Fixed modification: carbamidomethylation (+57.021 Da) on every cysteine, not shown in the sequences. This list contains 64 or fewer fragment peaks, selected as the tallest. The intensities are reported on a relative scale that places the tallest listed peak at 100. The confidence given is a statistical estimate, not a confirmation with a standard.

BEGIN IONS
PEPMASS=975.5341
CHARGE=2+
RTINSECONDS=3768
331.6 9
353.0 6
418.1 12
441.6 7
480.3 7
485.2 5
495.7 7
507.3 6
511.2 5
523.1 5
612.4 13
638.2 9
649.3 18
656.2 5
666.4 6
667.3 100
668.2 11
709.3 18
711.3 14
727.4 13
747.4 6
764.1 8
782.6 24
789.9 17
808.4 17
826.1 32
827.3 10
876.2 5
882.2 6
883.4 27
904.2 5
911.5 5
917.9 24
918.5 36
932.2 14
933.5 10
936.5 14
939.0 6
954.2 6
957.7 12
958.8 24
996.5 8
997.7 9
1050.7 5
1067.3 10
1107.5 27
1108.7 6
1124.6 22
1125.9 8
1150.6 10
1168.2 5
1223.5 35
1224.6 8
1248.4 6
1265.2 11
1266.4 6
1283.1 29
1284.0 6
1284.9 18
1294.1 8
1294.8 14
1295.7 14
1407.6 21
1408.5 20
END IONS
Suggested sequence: DAGEGLLAVQITDPEGK[Label:13C(6)]PK[Label:13C(6)]
Match confidence: firm
Elemental formula: C72[13C]12H140N22O30 | Monoisotopic mass: 1949.0508 Da | Precursor error: +1.4 ppm | Bonds covered: 8 of 18 | Source protein: Filamin-A (Flna, Q8BTM8) | Protein positions: 1574-1592 | Taxon: Mus musculus
Assignments:
612.4	y11^2+
638.2	b7-18
649.3	y6-18
656.2	b7
667.3	y6
668.2	y6 iso1
709.3	b8-18
727.4	b8
782.6	y7
808.4	b9-18
826.1	b9
827.3	b9 iso1
883.4	y8
936.5	b10-18
996.5	y9
1050.7	b11-17
1067.3	b11
1107.5	y10-17
1124.6	y10
1150.6	b12-18
1223.5	y11
1224.6	y11 iso1
1294.8	y12
1295.7	y12 iso1
1407.6	y13
1408.5	y13 iso1

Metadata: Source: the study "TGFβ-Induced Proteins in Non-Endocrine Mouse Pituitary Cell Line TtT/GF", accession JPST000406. Organism(s): Mus musculus. The proteins underwent trypsin digestion. Mass spectrometer used: LTQ Orbitrap. Fragment tolerance: 0.5 m/z.